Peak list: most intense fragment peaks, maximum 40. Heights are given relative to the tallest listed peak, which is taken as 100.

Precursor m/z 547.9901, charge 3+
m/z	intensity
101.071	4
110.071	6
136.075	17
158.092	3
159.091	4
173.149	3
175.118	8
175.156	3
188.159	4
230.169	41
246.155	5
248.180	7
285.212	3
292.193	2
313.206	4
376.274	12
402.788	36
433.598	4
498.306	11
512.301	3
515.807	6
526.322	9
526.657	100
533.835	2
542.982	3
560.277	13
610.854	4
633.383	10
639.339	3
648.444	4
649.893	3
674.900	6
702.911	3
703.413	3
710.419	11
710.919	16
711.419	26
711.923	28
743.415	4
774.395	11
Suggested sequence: (tmt)-M(ox)AQFDAK(tmt)K(tmt)
Certainty: fairly confident, 90%
PTMs: a TMT 6/10/11-plex tag on the N-terminus, oxidation on M1, a TMT 6/10/11-plex tag on K7 and a TMT 6/10/11-plex tag on K8
Elemental formula: C65[13C]12H127N14[15N]3O19S
Monoisotopic mass: 1640.9528 Da
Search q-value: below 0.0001
Protein's organism: Mus musculus
Observed mass: 1640.948 Da
Residues the ladder does not order: A2-Q3, F4-D5, A6-K7
Labelled peaks: 101.071 imm Q | 230.169 whole tag | 376.274 y1 | 402.788 y3^2 | 512.301 b3-CH4SO | 526.657 p-CH4SO^3 | 533.835 y5^2 | 633.383 y7^2 | 774.395 b5-CH4SO

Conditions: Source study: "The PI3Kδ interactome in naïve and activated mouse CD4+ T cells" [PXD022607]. Species sampled: Mus musculus. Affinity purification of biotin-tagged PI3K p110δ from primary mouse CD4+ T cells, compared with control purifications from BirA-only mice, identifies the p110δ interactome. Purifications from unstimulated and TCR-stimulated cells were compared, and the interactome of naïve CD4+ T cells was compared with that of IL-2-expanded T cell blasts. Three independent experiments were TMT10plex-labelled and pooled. Sample conditions: material: CD4+ T cell blasts; extract: streptavidin affinity purification; mixed: p110δ-AviTag vs control pull-down, unstimulated vs TCR-stimulated. Enzyme used for proteolysis: trypsin. Instrument used: Q Exactive Plus. Fragmentation used: HCD.